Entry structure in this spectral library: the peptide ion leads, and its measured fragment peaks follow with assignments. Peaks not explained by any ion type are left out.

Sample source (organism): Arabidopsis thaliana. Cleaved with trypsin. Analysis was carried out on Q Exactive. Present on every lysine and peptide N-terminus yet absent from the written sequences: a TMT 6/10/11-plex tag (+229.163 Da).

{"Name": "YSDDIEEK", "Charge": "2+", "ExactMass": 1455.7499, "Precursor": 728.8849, "ions": {"230.171": [100, "cleaved tag"],"710.320": [36, "b4"],"376.276": [33, "y1"],"595.293": [17, "b3"],"505.318": [13, "y2"],"393.233": [13, "b1"],"634.361": [13, "y3"],"747.444": [12, "y4"],"1081.494": [6, "b7"],"365.239": [6, "a1"],"862.470": [5, "y5"],"136.076": [4, "immonium Y"],"1064.538": [4, "y7"],"952.442": [4, "b6"]}}
Estimated probability: 0.99